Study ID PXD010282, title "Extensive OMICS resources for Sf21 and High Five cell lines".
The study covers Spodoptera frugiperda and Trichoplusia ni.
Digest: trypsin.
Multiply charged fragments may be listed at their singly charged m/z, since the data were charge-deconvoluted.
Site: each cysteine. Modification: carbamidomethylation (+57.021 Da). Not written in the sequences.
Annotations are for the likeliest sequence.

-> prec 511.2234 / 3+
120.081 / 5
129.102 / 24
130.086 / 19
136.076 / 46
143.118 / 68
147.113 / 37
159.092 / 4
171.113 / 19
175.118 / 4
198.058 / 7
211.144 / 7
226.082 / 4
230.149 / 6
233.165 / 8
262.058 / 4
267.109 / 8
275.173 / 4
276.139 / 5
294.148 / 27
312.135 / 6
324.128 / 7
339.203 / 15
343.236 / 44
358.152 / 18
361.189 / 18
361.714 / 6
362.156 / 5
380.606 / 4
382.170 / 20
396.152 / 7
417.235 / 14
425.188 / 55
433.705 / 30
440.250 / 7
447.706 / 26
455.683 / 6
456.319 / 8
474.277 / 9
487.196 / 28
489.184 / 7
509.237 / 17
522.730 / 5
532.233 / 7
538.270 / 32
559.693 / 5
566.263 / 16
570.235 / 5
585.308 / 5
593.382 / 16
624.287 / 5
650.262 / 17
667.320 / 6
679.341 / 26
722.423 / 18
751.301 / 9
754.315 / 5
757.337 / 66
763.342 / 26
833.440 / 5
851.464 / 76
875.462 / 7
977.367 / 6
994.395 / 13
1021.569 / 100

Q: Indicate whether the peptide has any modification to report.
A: Yes. Present: oxidation on M11.

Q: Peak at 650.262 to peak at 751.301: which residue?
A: The observed gap, 101.039, agrees with the residue mass of threonine (T), 101.048.

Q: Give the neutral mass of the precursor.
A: (m/z − 1.00728) × 3 = 1530.648 Da.

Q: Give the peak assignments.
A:
| m/z | ion |
|---|---|
| 147.113 | y1 |
| 294.148 | y2 |
| 425.188 | y3 |
| 538.270 | y4 |
| 667.320 | y5 |
| 358.152 | b3 |
| 487.196 | b4 |
| 650.262 | b5 |
| 751.301 | b6 |
| 994.395 | b8 |
| 129.102 | y1-H2O |
| 130.086 | y1-NH3 |
| 230.149 | y2-CH4SO |
| 276.139 | y2-H2O |
| 361.189 | y3-CH4SO |
| 474.277 | y4-CH4SO |
| 763.342 | y6-H2O |
| 977.367 | b8-NH3 |
| 489.184 | b8-NH3 2+ |
| 136.076 | imm(Y) |

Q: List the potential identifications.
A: YGHEYTNELMM[+15.9949]K
Estimated probability: 0.98

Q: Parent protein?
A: Probable pseudouridine-5'-phosphatase (LOC113492963, A0A7E5VE09, Trichoplusia ni), residues 56 to 67.

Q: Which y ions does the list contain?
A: y1, y2, y3, y4 and y5.

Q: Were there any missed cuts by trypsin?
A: None present.

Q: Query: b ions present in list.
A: b3, b4, b5, b6 and b8.